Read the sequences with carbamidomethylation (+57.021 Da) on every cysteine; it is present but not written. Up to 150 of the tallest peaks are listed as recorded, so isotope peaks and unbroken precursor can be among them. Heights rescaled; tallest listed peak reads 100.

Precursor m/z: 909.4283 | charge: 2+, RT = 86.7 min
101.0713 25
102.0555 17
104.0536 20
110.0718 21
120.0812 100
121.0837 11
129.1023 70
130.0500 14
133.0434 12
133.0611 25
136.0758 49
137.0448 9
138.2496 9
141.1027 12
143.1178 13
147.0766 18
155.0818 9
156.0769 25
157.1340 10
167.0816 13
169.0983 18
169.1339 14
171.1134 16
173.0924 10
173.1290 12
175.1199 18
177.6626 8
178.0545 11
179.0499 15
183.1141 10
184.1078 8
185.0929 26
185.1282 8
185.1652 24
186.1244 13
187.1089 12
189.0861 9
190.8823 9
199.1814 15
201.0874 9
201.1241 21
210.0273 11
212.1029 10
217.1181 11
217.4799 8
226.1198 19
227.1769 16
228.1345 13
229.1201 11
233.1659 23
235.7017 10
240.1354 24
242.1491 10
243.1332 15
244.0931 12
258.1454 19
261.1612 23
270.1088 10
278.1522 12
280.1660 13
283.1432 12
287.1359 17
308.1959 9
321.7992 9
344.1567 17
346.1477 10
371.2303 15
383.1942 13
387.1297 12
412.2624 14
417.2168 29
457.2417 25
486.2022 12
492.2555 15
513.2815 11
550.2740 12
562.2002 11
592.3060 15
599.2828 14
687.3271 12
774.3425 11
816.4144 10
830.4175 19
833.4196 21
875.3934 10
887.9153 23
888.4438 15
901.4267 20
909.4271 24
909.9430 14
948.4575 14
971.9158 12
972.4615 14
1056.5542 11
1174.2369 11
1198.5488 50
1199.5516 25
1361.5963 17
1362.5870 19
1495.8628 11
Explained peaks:
102.0555 → Imm-E
104.0536 → Imm-M
120.0812 → Imm-F
121.0837 → Imm-F isotope
129.1023 → y1-18
136.0758 → Imm-Y
270.1088 → b2-17
278.1522 → y2
287.1359 → b2
344.1567 → b3
457.2417 → b4
687.3271 → y5
830.4175 → y14^2
901.4267 → y7
909.4271 → p^2
972.4615 → y8
1198.5488 → y10
1199.5516 → y10 isotope
1361.5963 → y11
Rank 1: [+43.0058]-DKGIYPEADVDFFMK
Match confidence: 0.85
Alternative assignments: DK[+43.0058]GIYPEADVDFFMK (confidence 0.05)
The fragments leave the site open.
Modifications: carbamylation on the N-terminus; Calculated monoisotopic mass: 1816.8342 Da; Explained intensity: 32%; Cleavages seen: 9 of 14; Neutral mass: 1816.842 Da; Residues whose order the peaks leave open: P6-E7, D9-V10, D11-F13, M14-K15

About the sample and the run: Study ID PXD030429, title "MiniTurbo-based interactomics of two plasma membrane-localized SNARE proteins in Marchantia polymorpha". The sample material stems from Marchantia polymorpha. The study sets up miniTurbo-based proximity biotin labelling in the liverwort Marchantia polymorpha, using the plasma membrane SNARE proteins MpSYP12A and MpSYP13B as baits. Streptavidin pulldowns are compared with a Myc co-immunoprecipitation approach to identify candidate interactors of each SNARE. Digestion of the proteins employed trypsin. MS instrument: Q Exactive | fragmentation: HCD.